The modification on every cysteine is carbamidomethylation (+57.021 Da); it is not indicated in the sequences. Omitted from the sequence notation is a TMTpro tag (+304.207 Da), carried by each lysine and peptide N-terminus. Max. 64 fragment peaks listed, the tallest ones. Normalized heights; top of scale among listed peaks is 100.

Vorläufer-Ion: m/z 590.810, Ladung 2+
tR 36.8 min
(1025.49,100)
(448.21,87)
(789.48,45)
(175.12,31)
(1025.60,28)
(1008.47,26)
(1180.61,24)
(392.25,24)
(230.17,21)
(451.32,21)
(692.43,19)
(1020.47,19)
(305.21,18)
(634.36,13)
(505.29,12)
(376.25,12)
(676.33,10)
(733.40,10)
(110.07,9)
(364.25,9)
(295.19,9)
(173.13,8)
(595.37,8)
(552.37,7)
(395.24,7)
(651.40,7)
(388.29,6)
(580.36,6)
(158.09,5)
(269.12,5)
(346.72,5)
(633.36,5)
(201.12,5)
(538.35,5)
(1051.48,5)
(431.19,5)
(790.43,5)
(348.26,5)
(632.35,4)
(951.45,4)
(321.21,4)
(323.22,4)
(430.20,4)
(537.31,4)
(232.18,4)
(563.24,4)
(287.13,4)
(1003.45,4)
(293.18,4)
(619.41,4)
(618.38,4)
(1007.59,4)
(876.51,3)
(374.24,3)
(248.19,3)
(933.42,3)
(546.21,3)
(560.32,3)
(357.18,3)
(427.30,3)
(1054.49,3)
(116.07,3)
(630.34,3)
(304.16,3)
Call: AELDGSER - 99%
PTMs: only the fixed ones; Elemental formula: C42[13C]7H82N12[15N]2O19; Explained intensity: 33%; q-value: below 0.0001; Order taken from the database: none
Fragment matches: y1 +R 175.12, y2 +E 304.16, y4 +GS 448.21, y5 +D 563.24, y6 +L 676.33, b1 +A 376.25, b2 +E 505.29, b3 +L 618.38, b4 +D 733.40, b5 +G 790.43, y1-NH3 158.09, y2-NH3 287.13, y4-H2O 430.20, y4-NH3 431.19, y5-NH3 546.21, a1 348.26, parent 1180.61, intact tag 305.21

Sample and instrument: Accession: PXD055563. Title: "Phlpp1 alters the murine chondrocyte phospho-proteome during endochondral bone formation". organism=Mus musculus. The sample: material: chondrocytes; extract: total protein (unenriched); fraction: 09. The digesting enzyme was trypsin. MS used: Orbitrap Fusion Lumos.